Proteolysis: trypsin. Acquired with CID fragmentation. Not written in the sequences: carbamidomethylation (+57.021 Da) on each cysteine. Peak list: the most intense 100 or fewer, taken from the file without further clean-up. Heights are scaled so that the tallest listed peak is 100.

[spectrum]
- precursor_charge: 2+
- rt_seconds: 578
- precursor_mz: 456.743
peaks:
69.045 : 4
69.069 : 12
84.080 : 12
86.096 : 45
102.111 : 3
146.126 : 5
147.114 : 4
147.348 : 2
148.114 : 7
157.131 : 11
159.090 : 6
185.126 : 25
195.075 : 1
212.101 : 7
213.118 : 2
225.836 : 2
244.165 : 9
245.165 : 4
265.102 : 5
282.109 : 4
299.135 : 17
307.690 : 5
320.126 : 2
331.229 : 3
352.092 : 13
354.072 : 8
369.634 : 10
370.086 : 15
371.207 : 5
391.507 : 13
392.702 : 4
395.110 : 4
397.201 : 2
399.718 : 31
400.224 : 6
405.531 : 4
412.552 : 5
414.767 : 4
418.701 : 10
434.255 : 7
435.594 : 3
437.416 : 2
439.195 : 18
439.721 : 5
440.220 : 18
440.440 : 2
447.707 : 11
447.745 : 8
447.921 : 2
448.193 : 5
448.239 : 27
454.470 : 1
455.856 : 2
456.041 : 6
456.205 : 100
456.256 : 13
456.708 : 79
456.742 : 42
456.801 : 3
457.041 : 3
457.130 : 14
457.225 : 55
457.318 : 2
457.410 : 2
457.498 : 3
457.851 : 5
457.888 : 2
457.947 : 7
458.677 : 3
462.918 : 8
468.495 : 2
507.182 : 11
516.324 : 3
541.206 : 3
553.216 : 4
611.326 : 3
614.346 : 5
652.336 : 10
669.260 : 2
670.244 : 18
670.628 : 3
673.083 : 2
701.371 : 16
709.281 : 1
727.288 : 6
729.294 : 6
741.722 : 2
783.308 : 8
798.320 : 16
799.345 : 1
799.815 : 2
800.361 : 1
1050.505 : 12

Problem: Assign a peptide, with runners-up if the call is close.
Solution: NPSPADLAK - highly likely

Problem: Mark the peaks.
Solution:
Imm-K-NH3	84.080
Imm-L/I	86.096
y1	147.114
b2-NH3	195.075
b2	212.101
b3-NH3	282.109
b3	299.135
y3	331.229
int(PADL)	397.201
y8++	399.718
parent-H2O++	447.745
y6	614.346
y7	701.371